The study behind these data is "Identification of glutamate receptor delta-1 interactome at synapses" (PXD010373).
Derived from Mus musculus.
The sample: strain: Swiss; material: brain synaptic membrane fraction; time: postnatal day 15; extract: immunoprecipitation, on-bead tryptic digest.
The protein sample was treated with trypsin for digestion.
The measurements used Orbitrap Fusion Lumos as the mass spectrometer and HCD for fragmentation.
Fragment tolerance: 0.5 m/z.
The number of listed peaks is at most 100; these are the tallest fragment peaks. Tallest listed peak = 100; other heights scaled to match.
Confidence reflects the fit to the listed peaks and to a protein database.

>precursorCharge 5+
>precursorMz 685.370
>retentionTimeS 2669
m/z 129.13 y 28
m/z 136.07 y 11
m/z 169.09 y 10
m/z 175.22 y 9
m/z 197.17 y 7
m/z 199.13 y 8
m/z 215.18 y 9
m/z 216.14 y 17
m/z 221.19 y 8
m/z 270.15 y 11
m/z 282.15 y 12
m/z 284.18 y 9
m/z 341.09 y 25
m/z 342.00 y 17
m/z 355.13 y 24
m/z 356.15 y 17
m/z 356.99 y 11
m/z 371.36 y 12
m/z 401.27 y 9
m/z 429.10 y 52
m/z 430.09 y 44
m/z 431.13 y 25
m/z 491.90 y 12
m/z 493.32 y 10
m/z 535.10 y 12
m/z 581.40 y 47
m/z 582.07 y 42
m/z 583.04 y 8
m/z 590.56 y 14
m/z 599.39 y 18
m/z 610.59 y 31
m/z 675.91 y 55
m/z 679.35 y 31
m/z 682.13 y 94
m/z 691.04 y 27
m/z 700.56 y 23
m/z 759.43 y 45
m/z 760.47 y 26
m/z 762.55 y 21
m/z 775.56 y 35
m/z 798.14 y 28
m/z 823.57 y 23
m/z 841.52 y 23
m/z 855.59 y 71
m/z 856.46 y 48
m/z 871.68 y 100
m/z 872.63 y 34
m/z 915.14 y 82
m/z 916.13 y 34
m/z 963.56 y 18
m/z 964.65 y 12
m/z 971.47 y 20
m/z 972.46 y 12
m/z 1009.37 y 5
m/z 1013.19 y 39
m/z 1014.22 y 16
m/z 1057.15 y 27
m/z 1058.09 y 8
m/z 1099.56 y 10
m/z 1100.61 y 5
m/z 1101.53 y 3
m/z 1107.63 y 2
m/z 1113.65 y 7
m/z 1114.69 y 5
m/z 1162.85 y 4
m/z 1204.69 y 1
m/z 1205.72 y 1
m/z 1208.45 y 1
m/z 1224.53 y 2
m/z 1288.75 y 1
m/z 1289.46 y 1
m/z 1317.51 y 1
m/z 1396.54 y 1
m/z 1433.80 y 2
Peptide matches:
1. LRYPTQPDKPTTPVSPSASRPSLYTGSHLLR, 99%
Modifications: none | Molecular formula: C152H244N44O46 | Theoretical neutral mass: 3421.8106 Da | Backbone bonds with an ion: 9 of 30 | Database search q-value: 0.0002 | Neutral mass: 3421.814 Da
Peak labels: 136.07 is Imm-Y | 175.22 is y1 | 270.15 is b2 or y2-H2O | 401.27 is y3 | 429.10 is b7++ | 581.40 is y16+++ | 610.59 is y17+++ | 675.91 is y19+++ | 759.43 is b6 | 760.47 is b6 isotope | 775.56 is y22+++ | 798.14 is b14++ | 841.52 is b15++ | 871.68 is y16++ | 915.14 is y17++ | 971.47 is b8 | 972.46 is b8 isotope | 1013.19 is y19++ | 1099.56 is b9 | 1100.61 is b9 isotope | 1162.85 is y22++